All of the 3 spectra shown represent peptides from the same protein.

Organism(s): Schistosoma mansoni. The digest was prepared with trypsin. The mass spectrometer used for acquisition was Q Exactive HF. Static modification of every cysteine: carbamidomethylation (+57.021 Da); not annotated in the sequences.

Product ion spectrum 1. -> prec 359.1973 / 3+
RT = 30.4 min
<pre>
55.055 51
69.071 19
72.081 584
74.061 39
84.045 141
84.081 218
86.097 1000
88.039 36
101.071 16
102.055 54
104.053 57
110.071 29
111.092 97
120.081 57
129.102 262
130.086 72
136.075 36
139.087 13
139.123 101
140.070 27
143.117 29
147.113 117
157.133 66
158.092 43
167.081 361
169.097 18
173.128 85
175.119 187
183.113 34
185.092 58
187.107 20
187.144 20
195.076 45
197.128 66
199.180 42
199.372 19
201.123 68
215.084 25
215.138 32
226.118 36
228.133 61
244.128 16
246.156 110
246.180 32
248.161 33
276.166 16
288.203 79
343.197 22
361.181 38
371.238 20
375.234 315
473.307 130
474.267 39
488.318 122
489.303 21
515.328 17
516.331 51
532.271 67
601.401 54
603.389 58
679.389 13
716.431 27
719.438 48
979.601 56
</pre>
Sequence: EMVDKLNVK
Chance of being right: 0.95
Annotated peaks: 72.081 is immonium V; 74.061 is y1++; 84.045 is immonium E-H2O; 84.081 is immonium K-NH3; 86.097 is immonium L/I; 88.039 is immonium D; 102.055 is a1; 104.053 is immonium M; 129.102 is y1-H2O; 130.086 is y1-NH3; 147.113 is y1; 246.180 is y2; 343.197 is y3-NH3; 473.307 is y4; 601.401 is y5; 716.431 is y6

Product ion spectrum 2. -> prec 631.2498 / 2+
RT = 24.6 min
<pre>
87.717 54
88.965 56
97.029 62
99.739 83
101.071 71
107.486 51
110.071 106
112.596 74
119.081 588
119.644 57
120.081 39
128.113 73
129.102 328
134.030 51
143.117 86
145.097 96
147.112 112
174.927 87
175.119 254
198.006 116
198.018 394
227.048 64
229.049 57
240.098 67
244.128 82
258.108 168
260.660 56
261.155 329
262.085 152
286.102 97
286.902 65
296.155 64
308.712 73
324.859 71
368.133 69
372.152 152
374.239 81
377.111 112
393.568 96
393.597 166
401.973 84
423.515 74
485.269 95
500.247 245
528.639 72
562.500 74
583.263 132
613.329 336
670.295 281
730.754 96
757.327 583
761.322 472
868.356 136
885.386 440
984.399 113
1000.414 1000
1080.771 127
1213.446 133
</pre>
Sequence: TCDQSSFCTR
Chance of being right: 0.99
Annotated peaks: 101.071 is immonium Q; 120.081 is immonium F; 175.119 is y1; 262.085 is b2; 377.111 is b3; 583.263 is y4; 670.295 is y5; 757.327 is y6; 868.356 is y7-NH3; 885.386 is y7; 1000.414 is y8

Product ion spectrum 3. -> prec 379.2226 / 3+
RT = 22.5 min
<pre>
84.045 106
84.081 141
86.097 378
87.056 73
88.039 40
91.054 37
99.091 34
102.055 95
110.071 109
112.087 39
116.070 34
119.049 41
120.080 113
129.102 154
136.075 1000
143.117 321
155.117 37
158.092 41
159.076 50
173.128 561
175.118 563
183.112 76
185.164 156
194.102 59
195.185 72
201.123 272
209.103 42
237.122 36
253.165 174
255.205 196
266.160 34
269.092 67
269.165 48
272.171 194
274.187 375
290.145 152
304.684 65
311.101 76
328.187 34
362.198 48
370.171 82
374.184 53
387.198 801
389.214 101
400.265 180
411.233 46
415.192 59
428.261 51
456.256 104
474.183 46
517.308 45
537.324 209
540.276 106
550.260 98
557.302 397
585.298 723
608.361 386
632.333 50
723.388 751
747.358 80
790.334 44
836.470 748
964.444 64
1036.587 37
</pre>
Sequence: VTVIDAHKPR
Chance of being right: 0.99
Annotated peaks: 84.081 is immonium K-NH3; 86.097 is immonium L/I; 88.039 is immonium D; 110.071 is immonium H; 112.087 is immonium R-NH3; 158.092 is y1-NH3; 173.128 is a2; 175.118 is y1; 183.112 is b2-H2O; 201.123 is b2; 209.103 is int AH; 266.160 is int HK; 269.165 is y4++; 272.171 is y2; 304.684 is y5++; 328.187 is int VID; 362.198 is y6++; 400.265 is y3; 537.324 is y4; 608.361 is y5; 723.388 is y6; 836.470 is y7; 1036.587 is y9

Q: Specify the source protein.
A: Glucosidase II subunit alpha (G4M039).

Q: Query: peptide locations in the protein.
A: TCDQSSFCTR (28-37), EMVDKLNVK (464-472), VTVIDAHKPR (931-940).

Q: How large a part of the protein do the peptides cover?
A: 3% of the protein: 29 of 991 residues.